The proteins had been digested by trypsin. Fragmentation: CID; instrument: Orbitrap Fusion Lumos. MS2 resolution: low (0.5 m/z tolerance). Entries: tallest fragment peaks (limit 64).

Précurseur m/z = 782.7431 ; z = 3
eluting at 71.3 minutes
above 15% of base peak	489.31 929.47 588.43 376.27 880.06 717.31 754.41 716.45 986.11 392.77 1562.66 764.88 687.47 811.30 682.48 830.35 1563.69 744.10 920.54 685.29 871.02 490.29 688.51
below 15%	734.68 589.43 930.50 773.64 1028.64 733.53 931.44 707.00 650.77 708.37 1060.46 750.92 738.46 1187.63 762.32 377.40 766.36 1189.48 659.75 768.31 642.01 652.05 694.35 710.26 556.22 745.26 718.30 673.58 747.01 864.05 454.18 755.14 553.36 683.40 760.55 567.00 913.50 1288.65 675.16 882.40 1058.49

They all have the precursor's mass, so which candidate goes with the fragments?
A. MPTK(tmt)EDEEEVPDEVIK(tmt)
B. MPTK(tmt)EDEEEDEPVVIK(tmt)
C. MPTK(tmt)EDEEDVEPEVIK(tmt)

B = MPTK(tmt)EDEEEDEPVVIK(tmt).

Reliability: very high
Marked peaks: y1 376.27, y1 13C 377.40, y5²⁺ 392.77, y2 489.31, y2 13C 490.29, y3 588.43, y3 13C 589.43, b9-H2O²⁺ 650.77, b9²⁺ 659.75, y4 687.47, y14³⁺ 707.00, y10²⁺ or b10-H2O²⁺ 708.37, b10²⁺ 717.31, y11²⁺ 766.36, b12²⁺ or y12²⁺ 830.35, b13-H2O²⁺ 871.02, b13²⁺ 880.06, b14-H2O²⁺ 920.54, b14²⁺ 929.47, b15²⁺ 986.11, y7 1028.64, b7 1060.46, b8 1189.48, b11 1562.66, b11 13C 1563.69